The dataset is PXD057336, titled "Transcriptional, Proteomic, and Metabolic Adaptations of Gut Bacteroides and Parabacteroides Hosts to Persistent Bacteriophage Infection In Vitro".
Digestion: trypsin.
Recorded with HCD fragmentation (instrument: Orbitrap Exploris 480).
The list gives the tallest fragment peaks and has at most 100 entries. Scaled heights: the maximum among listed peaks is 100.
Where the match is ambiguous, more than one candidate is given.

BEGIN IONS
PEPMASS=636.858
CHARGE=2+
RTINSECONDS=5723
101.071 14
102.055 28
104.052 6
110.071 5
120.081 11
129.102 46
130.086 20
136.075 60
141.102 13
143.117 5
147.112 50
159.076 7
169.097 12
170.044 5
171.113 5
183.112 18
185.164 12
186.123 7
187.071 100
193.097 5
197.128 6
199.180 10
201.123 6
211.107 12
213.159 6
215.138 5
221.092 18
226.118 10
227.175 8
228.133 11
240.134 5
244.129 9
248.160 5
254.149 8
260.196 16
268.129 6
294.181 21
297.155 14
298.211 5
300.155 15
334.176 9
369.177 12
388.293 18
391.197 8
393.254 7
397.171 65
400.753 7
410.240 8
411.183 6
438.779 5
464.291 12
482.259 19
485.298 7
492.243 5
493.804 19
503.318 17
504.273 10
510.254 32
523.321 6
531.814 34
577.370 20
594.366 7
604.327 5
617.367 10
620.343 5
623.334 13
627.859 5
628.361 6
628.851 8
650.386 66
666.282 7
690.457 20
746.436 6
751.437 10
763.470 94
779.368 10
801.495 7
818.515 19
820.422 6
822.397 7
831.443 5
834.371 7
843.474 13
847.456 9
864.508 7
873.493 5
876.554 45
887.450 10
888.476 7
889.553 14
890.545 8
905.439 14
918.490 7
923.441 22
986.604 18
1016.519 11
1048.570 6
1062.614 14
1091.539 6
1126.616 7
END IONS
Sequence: [Gln->pyro-Glu]-QVGEILFDKLK
Confidence in the match: highly likely
Molecular formula: C60H97N13O17
Share of listed intensity explained: 47%
Cleavages seen: 9 of 10
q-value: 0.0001
Protein: DNA polymerase I (polA, A0A6N2WWK5)
Species: Bacteroides intestinalis
Measured neutral mass: 1271.701 Da
Order not fixed by the main ion series: Q1-V2
Ions assigned:
763.47  y(6)
650.39  y(5)
397.17  b(4)
147.11  y(1)
129.10  y(1)-H2O
876.55  y(7)
531.81  y(9)++
510.25  b(5)
102.06  immonium E
130.09  y(1)-NH3
482.26  a(5)
388.29  y(3)
183.11  a(2)
503.32  y(4)
260.20  y(2)
300.16  int GEI
1062.61  y(9)
101.07  immonium Q
623.33  b(6)
369.18  a(4)
211.11  b(2)
120.08  immonium F
1126.62  b(10)
268.13  b(3)
628.36  p-H2O++ iso1
746.44  y(6)-NH3
438.78  y(7)++
240.13  a(3)
193.10  b(2)-H2O
492.24  b(5)-H2O
627.86  p-H2O++
Probably co-isolated: YGLGSKDTTPAQIIAVFK/3 at m/z 637.01, with b(2) 221.09, y(2) 294.18, b(3) 334.18, b(4) 391.20, y(5) 577.37, y(6) 690.46, y(7) 818.52, b(8) 822.40, y(8) 889.55, b(9) 923.44, y(9) 986.60, b(11) 1091.54